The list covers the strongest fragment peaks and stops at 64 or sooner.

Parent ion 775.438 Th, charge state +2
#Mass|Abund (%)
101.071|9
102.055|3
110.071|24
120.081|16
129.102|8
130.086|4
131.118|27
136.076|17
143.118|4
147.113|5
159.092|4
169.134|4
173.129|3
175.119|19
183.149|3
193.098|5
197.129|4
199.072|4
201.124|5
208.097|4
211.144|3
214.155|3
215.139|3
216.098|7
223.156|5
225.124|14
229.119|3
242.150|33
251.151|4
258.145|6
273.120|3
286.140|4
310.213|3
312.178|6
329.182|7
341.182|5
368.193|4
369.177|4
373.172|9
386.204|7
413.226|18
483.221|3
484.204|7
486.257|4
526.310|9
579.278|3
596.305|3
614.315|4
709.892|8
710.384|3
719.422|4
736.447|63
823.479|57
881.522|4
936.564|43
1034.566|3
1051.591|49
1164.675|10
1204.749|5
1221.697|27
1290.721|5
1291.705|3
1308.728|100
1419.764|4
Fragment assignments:
* 175.12 = y1+ +R
* 312.18 = y2+ +H
* 413.23 = y3+ +T
* 526.31 = y4+ +I
* 736.45 = y6+ +PI
* 823.48 = y7+ +S
* 936.56 = y8+ +L
* 1051.59 = y9+ +D
* 1164.68 = y10+ +L
* 1221.70 = y11+ +G
* 1308.73 = y12+ +S
* 242.15 = b2+ +IQ
* 329.18 = b3+ +S
* 386.20 = b4+ +G
* 614.32 = b6+ +LD
* 719.42 = y6-NH3+
* 1034.57 = y9-NH3+
* 1290.72 = y12-H2O+
* 1291.71 = y12-NH3+
* 1419.76 = y13-NH3+
* 709.89 = y13-H2O++
* 225.12 = b2-NH3+
* 368.19 = b4-H2O+
* 369.18 = b4-NH3+
* 596.31 = b6-H2O+
* 214.16 = a2+
* 173.13 = internal LS-CO
* 183.15 = internal PI-CO
* 197.13 = internal IT-H2O
* 201.12 = internal LS
* 211.14 = internal PI
* 215.14 = internal IT
* 216.10 = internal QS
* 229.12 = internal LD
* 258.15 = internal SGL
* 273.12 = internal QSG
* 286.14 = internal GLD
* 373.17 = internal SGLD
* 101.07 = Q immonium
* 110.07 = H immonium
What it could be:
#1 IQSGLDLSPIITHR [99%]
Mods: none | Molecular formula: C68H116N20O21 | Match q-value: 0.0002 | Neutral mass: 1548.861 Da | Specificity: one end was not made by the enzyme | Stretches of unproven order: I1-Q2, P9-I10

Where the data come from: Enzyme: trypsin. Note that fragmentation was by HCD.